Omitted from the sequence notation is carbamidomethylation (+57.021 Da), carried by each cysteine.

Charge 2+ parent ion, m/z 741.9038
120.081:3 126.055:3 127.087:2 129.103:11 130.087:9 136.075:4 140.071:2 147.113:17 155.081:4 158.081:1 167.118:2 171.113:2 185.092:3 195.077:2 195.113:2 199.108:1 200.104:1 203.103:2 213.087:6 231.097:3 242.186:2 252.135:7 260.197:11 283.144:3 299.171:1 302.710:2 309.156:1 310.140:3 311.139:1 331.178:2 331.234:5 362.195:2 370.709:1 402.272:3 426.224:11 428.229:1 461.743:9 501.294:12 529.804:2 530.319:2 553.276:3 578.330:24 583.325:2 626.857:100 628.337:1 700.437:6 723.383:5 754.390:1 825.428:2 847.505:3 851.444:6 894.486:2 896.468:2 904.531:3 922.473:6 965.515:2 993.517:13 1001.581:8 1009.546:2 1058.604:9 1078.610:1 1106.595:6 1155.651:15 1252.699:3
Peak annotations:
147.113,y1 +K
260.197,y2 +L
331.234,y3 +A
402.272,y4 +A
700.437,y7 +GLQ
847.505,y8 +F
904.531,y9 +G
1001.581,y10 +P
501.294,y10++
1058.604,y11 +G
529.804,y11++
1155.651,y12 +P
578.330,y12++
1252.699,y13 +P
626.857,y13++
231.097,b2 +ET
129.103,y1-H2O
130.087,y1-NH3
242.186,y2-H2O
213.087,b2-H2O
310.140,b3-H2O
203.103,a2
127.087,internal PG-CO
155.081,internal PG
167.118,internal PP-CO
171.113,internal GL
195.113,internal PP
199.108,internal TP
200.104,internal QA
252.135,internal PPG
299.171,internal GLQ
309.156,internal PGPG
553.276,internal PPGPGF
120.081,F immonium
Proposed peptides:
1. ETPPGPGFGLQAALK - 99%
Modified residues: none
Elemental formula: C68H107N17O20
Error: +3.5 ppm
Explained intensity: 75%
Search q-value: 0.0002
Source protein: Probable NADH dehydrogenase [ubiquinone] flavoprotein 2, mitochondrial (nduv-2, Q20719)
Protein positions: 225-239
Neutral mass: 1481.793 Da
Residues the ladder does not order: E1-T2, G9-Q11

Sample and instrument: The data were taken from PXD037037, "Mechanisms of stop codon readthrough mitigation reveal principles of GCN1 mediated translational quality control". The study's record names Caenorhabditis elegans and Homo sapiens. Proteins were proteolysed with trypsin. Data were collected with HCD fragmentation on Q Exactive HF.